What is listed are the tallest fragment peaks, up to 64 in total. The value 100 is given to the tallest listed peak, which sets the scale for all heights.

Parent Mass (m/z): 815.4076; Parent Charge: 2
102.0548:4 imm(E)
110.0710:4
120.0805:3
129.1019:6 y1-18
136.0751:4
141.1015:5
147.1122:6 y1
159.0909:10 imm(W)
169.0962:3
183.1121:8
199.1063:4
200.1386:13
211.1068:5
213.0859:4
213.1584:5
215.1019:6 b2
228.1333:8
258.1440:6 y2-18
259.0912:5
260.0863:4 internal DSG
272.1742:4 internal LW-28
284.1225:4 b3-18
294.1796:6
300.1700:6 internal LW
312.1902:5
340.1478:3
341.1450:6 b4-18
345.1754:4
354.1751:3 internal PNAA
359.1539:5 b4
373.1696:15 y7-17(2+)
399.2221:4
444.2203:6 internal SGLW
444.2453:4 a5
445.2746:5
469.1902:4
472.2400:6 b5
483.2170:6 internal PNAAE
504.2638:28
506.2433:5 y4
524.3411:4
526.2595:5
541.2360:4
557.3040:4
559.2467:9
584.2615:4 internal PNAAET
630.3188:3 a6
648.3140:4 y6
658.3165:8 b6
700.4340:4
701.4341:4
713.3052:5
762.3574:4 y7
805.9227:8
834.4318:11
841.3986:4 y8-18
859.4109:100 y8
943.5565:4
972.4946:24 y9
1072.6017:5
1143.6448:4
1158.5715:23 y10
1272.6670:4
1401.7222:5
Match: VDSGLWIPNAAETEK (99%)
Mods: none
Error: -2.4 ppm
Matched intensity: 58%
Cleavages seen: 9 of 14
Source protein: Hsp90 chaperone protein kinase-targeting subunit (LOC116294142, A0A6P8HY62)
Specificity: one end was not made by the enzyme
Order not fixed by the main ion series: V1-D2, S3-G4, E12-E14

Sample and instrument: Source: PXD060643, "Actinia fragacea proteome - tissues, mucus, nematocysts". Source organism: Actinia fragacea. Recorded for this sample: extract: SDT buffer protein extract, trypsin digest. The digesting enzyme was trypsin. Instrument: Q Exactive HF; fragmentation: HCD.